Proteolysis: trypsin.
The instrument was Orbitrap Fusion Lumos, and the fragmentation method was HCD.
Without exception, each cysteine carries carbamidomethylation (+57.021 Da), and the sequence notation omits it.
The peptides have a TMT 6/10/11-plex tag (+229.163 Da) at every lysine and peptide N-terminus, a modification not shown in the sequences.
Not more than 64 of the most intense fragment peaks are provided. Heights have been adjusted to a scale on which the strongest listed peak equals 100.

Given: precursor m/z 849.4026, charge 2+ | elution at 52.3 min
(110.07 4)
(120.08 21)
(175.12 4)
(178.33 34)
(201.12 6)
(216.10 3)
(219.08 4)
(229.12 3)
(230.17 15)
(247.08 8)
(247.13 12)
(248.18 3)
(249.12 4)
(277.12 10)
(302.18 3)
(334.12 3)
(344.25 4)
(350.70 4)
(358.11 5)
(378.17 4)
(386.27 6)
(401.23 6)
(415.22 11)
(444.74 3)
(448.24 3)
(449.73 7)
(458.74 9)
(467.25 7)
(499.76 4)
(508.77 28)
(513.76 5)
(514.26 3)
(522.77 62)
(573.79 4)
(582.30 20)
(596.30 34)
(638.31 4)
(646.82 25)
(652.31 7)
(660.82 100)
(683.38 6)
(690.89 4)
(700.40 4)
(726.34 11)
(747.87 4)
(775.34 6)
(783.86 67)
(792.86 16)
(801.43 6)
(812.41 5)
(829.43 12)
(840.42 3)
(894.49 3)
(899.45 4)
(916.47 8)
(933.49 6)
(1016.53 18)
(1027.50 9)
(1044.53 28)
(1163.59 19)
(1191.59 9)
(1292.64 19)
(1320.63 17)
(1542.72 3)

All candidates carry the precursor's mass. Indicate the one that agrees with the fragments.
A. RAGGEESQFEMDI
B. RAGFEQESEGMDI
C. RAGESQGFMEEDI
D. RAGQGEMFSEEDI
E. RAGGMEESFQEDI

(A)
Series b and y, matched ions: 16 for A, 7 for B, 4 for C, 4 for D and 4 for E.

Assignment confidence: confident
Labelled peaks: {"247.13": "y2+", "378.17": "y3+", "386.27": "b1+", "700.40": "b5+", "829.43": "b6+", "415.22": "b6++", "916.47": "b7+", "458.74": "b7++", "1044.53": "b8+", "522.77": "b8++", "1191.59": "b9+", "596.30": "b9++", "1320.63": "b10+", "660.82": "b10++", "726.34": "b11++", "783.86": "b12++", "229.12": "y2-H2O+", "812.41": "b6-NH3+", "449.73": "b7-H2O++", "1027.50": "b8-NH3+", "513.76": "b8-H2O++", "514.26": "b8-NH3++", "652.31": "b10-NH3++", "775.34": "b12-NH3++", "1016.53": "a8+", "1163.59": "a9+", "1292.64": "a10+", "216.10": "int. SQ", "219.08": "int. MD-CO", "247.08": "int. MD", "249.12": "int. FE-CO", "277.12": "int. FE", "120.08": "immonium F", "230.17": "intact tag"}